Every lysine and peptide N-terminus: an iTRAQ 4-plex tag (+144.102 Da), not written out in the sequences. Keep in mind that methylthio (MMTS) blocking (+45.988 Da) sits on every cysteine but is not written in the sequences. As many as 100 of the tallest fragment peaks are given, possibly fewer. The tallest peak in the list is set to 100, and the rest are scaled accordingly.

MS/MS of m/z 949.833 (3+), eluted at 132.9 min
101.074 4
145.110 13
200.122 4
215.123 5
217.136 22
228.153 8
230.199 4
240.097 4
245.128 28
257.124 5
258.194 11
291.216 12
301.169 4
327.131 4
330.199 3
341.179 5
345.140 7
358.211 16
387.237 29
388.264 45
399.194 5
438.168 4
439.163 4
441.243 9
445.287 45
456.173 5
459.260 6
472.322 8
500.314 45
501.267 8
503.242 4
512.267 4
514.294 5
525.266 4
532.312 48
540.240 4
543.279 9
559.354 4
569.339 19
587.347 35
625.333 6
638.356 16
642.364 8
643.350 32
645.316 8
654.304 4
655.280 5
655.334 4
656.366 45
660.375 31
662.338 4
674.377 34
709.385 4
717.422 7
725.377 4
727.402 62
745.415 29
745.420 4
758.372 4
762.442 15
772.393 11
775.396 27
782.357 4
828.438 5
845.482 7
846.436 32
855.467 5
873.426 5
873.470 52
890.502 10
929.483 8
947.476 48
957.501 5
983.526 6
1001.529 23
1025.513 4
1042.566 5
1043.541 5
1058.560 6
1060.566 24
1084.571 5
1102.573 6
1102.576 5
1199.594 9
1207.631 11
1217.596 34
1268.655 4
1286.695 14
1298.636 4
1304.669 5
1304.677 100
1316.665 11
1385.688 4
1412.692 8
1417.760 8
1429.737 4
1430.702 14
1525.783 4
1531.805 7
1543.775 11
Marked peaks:
291.22: y1
388.26: y2
445.29: y3
532.31: y4
660.38: y5
775.40: y6
846.44: y7
947.48: y8
1060.57: y9
1207.63: y10
1304.68: y11
1417.76: y12
709.39: y12++
1531.81: y13
258.19: b1
387.24: b2
500.31: b3
587.35: b4
674.38: b5
745.42: b6
873.47: b7
1001.53: b8
1102.58: b9
1217.60: b10
1316.67: b11
1430.70: b12
1543.78: b13
642.36: y5-H2O
643.35: y5-NH3
758.37: y6-NH3
828.44: y7-H2O
929.48: y8-H2O
1042.57: y9-H2O
1043.54: y9-NH3
1286.70: y11-H2O
569.34: b4-H2O
656.37: b5-H2O
727.40: b6-H2O
855.47: b7-H2O
983.53: b8-H2O
1084.57: b9-H2O
1199.59: b10-H2O
1298.64: b11-H2O
1412.69: b12-H2O
1525.78: b13-H2O
230.20: a1
472.32: a3
559.35: a4
717.42: a6
345.14: internal-QTD
358.21: internal-LPF
645.32: internal-PFITAD
Peptide candidates:
1. IELSSAQQTDVNLPFITADQSGPK	near certain
Modifications: only the fixed ones
Chemical formula: C119[13C]6H203N31[15N]2O42
Monoisotopic mass: 2846.4905 Da
Matched intensity: 75%
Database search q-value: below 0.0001
Species: Acidithiobacillus ferrooxidans

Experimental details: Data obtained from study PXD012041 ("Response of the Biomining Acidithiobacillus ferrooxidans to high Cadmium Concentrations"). Organism of origin: Acidithiobacillus ferrooxidans ATCC 53993. Experimental condition: strain: ATCC 53993; material: cells; itraq mix: control (114), adapted to 100 mM CdSO4 (115), 60 min shock in 75 mM CdSO4 (116). The protease used was trypsin. The experiment used TripleTOF 5600 as its mass spectrometer.